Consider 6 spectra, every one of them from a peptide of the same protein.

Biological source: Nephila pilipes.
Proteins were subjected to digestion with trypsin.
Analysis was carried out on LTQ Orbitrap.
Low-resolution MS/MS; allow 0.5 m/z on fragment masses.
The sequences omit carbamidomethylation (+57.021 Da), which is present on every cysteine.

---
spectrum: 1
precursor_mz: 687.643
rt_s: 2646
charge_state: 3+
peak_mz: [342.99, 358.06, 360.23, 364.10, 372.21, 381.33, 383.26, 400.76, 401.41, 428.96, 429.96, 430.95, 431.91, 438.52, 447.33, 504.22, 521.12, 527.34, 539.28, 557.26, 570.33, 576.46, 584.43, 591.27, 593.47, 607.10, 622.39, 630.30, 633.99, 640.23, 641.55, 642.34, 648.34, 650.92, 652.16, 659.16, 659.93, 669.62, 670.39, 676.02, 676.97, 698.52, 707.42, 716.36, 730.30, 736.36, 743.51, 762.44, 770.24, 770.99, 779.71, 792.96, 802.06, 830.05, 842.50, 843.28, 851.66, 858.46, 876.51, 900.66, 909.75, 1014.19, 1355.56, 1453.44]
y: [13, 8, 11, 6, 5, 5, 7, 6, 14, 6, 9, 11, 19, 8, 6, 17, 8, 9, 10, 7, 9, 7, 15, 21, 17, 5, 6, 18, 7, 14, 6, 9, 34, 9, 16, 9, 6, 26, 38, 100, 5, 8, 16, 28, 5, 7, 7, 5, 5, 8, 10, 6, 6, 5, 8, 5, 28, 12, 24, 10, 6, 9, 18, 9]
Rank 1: GWNTGNNGGGNGVDLGSGSGGAR, firm, 99%
Peak identities: b3 = 358.06, y4 = 360.23, y9^2 = 381.33, b8^2 = 401.41, y5 = 447.33, y6 = 504.22, b13-H2O^2 = 584.43, y7 = 591.27, b13^2 or y14-H2O^2 = 593.47, b6 = 630.30, y8 = 648.34, b14^2 = 650.92, y16^2 = 659.16, b15-H2O^2 = 698.52, b15^2 or y17-H2O^2 = 707.42, y17^2 or a7 = 716.36, b17^2 = 779.71, y19-H2O^2 = 792.96, y19^2 = 802.06, b19-H2O^2 = 842.50, b19^2 = 851.66, b9 or y10-H2O = 858.46, y10 = 876.51, y21-H2O^2 = 900.66

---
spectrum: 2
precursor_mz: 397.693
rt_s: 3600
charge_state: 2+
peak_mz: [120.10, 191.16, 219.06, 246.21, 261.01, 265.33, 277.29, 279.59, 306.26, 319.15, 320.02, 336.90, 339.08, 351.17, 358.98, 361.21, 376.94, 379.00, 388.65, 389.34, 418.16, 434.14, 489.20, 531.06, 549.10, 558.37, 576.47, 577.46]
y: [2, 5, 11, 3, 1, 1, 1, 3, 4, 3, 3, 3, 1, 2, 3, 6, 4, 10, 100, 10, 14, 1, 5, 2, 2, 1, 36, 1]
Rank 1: AFSAGDAR, firm, 99%
Peak identities: a2 = 191.16, b2 = 219.06, y2 = 246.21, b3 = 306.26, b4-H2O = 358.98, y3 = 361.21, precursor-H2O^2 = 388.65, y4 = 418.16, y5 = 489.20, b6-H2O = 531.06, y6 = 576.47, y6+i = 577.46

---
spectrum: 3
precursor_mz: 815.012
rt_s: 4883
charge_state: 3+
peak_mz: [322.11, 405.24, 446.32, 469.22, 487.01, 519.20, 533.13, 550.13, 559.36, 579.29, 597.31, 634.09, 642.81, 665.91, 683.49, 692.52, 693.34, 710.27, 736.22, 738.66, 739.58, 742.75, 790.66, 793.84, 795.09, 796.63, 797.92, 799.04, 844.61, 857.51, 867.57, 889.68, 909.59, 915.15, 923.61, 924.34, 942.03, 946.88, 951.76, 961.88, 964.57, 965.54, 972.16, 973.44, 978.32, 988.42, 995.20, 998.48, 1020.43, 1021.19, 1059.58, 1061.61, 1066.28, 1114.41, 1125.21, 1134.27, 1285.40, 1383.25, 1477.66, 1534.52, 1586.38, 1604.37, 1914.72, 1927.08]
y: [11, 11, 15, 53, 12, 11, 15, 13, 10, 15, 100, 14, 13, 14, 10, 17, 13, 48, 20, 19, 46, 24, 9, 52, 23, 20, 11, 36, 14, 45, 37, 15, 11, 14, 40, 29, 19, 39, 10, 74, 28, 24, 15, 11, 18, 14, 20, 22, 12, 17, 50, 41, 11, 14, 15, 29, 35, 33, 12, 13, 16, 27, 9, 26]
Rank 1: TNGFMDDQSSSDVSDFLQFM(ox)R, firm, 99%
Peak identities: y2 = 322.11, y3 = 469.22, y7^2 = 487.01, b5-H2O or b10-H2O^2 = 533.13, y4-H2O = 579.29, y4 = 597.31, y5 = 710.27, b14^2 = 736.22, b15^2 = 793.84, y6 = 857.51, b16^2 = 867.57, y15^2 = 889.68, b8 = 909.59, b17-H2O^2 = 915.15, b17^2 = 923.61, y16^2 = 946.88, b9-H2O = 978.32, y8 = 1059.58, b19^2 = 1061.61, y19^2 = 1114.41, b12 = 1285.40, y13 = 1534.52

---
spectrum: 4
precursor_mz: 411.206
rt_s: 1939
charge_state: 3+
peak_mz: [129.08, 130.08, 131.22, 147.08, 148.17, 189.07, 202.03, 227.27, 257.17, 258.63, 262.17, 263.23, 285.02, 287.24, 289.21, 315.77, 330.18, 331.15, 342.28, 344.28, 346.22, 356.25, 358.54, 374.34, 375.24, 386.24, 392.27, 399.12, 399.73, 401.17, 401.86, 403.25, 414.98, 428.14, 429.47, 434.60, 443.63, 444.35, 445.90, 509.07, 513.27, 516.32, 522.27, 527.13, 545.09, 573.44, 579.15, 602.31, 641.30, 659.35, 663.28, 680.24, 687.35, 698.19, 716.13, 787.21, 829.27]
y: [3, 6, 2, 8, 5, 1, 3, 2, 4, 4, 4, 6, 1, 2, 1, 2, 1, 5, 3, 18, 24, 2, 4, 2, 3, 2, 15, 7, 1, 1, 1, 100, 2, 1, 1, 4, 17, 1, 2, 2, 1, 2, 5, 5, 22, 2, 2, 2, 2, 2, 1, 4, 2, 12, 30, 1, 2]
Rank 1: STADAVGGGLGGNR, firm, 99%
Peak identities: y4^2 = 202.03, y5^2 = 258.63, y7^2 = 315.77, y8^2 = 344.28, y3 = 346.22, b9^2 = 358.54, b4 = 375.24, y4 = 403.25, b11^2 = 443.63, y12^2 = 522.27, b6-H2O = 527.13, b6 = 545.09, b8-H2O = 641.30, b9-H2O = 698.19, b9 = 716.13, b10 = 829.27

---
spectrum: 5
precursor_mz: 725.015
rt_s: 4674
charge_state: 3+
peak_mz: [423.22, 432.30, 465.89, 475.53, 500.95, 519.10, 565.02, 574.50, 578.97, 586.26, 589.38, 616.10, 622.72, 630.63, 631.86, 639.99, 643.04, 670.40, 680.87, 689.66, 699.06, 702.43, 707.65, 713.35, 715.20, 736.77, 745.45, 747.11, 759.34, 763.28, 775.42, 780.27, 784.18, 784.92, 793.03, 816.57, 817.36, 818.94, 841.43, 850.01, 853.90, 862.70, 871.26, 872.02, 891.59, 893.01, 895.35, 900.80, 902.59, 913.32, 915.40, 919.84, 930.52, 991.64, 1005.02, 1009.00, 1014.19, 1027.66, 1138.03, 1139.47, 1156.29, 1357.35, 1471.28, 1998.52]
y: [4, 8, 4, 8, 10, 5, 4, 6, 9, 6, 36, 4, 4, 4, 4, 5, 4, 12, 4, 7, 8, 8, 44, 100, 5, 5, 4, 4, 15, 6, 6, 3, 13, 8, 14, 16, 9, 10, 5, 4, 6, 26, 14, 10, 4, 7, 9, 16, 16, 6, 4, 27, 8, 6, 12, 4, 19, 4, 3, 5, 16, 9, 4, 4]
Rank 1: GFLNSGGFDGGFSNGGLNTGGLK, firm, 99%
Peak identities: b4 = 432.30, y10^2 = 465.89, b5 = 519.10, b12^2 = 578.97, y6 = 589.38, y14^2 = 639.99, b14-H2O^2 = 670.40, y7 = 702.43, b15^2 = 707.65, y8 = 759.34, b8-NH3 = 763.28, b8 = 780.27, b17-H2O^2 = 784.18, b17^2 = 793.03, y9 = 816.57, y18-H2O^2 = 818.94, b18^2 = 850.01, y19-H2O^2 or y19-NH3^2 = 862.70, y19^2 = 871.26, b19-H2O^2 = 891.59, b9 = 895.35, b19^2 = 900.80, y10 = 930.52, b22-H2O^2 = 1005.02, b22^2 = 1014.19, b12-NH3 = 1139.47, b12 = 1156.29, b14 = 1357.35

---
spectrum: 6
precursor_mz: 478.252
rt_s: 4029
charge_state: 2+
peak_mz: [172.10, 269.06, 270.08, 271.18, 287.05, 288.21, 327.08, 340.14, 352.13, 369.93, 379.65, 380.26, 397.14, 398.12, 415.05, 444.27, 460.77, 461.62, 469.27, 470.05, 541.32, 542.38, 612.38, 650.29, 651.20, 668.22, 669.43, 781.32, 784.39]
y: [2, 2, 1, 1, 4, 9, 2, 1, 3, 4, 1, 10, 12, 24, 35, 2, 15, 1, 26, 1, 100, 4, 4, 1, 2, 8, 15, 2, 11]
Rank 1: GNDGAPGVIR, firm, 99%
Peak identities: b2 = 172.10, b3-H2O = 269.06, b3 = 287.05, y2 = 288.21, b4-NH3 = 327.08, b5-H2O = 397.14, b5-NH3 = 398.12, b5 = 415.05, y4 = 444.27, precursor-H2O^2 = 469.27, y5 = 541.32, y5+i = 542.38, y6 = 612.38, b8-H2O = 650.29, b8-NH3 = 651.20, b8 = 668.22, y7 = 669.43, b9 = 781.32, y8 = 784.39

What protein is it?
Uncharacterized protein (NPIL_72661, A0A8X6MMH5).

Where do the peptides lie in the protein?
GFLNSGGFDGGFSNGGLNTGGLK (221-243), GWNTGNNGGGNGVDLGSGSGGAR (413-435), GNDGAPGVIR (507-516), AFSAGDAR (706-713), STADAVGGGLGGNR (726-739), TNGFMDDQSSSDVSDFLQFMR (856-876).

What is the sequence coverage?
The coverage comes to 99 of 1142 residues, or 9%.